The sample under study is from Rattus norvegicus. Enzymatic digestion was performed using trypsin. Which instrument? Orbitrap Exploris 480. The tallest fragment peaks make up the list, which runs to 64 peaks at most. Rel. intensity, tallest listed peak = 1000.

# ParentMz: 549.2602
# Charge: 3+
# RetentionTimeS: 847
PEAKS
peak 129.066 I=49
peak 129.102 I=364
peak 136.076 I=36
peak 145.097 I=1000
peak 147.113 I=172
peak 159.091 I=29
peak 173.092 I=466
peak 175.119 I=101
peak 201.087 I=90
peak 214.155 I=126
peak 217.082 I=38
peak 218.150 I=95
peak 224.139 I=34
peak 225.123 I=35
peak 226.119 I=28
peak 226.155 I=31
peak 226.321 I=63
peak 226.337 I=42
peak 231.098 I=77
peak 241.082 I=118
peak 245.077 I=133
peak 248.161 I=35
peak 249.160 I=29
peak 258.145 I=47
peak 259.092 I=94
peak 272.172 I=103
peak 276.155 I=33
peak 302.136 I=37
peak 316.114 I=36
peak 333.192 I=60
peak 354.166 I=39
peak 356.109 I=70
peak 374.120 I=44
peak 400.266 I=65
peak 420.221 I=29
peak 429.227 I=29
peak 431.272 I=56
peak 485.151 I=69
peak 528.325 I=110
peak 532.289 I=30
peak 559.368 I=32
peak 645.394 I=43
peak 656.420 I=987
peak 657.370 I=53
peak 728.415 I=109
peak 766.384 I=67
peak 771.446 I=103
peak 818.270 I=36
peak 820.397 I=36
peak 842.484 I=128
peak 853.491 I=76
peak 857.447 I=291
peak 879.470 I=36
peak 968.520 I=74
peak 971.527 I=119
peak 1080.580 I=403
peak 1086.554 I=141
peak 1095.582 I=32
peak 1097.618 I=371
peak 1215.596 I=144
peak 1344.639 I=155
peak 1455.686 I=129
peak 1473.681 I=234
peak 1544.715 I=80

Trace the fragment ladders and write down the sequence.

The neutral mass calculated from the precursor m/z 549.2602 and charge 3+ is 1644.759 Da.

y series, reading in from the C-terminus, initial value water plus a proton (19.018):
y1 147.113: +128.095 = K
y3 431.272: +284.159 = perhaps Q + R (order unknown)
y4 559.368: +128.096 = K
y5 656.420: +97.052 = P
y6 771.446: +115.026 = D
y7 842.484: +71.038 = A
y8 971.527: +129.043 = E
y9 1086.554: +115.027 = D
y10 1215.596: +129.042 = E
y11 1344.639: +129.043 = E
y12 1473.681: +129.042 = E
y13 1544.715: +71.034 = A
Remainder from the last y ion to MH+: 101.05 = T

Take a proton (1.007) as the start and read the b series from the N-terminus:
b2 173.092: +172.085 = perhaps A + T (order unknown)
b3 302.136: +129.044 = E

Sequence with mass gaps: TAEEEDEADPK{284.159}K.

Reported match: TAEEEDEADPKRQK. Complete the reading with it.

284.159: RQ, 284.160 by calculation
Calculated mass 1644.759 Da; observed 1644.759 Da.

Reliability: 99%
Explained peaks: y1-H2O+ at 129.10 | a2+ at 145.10 | y1+ at 147.11 | b2+ at 173.09 | int(AE) at 201.09 | int(ED-CO) at 217.08 | int(PK) at 226.16 | int(EE-CO) at 231.10 | int(EE-H2O) at 241.08 | int(ED) at 245.08 | y2-NH3+ at 258.15 | int(EE) at 259.09 | b3+ at 302.14 | int(DEA) at 316.11 | int(EED-H2O) at 356.11 | int(EED) at 374.12 | y3+ at 431.27 | y4+ at 559.37 | y5+ at 656.42 | y6+ at 771.45 | y7+ at 842.48 | y8+ at 971.53 | y9+ at 1086.55 | y10+ at 1215.60 | y11+ at 1344.64 | y12+ at 1473.68 | y13+ at 1544.72
Further peaks fit a co-eluting peptide: KDAHSNLLAK [z=2] - y2+ at 218.15 | y6+ at 645.39 | b7+ at 766.38 | y8+ at 853.49 | b8+ at 879.47 | y9+ at 968.52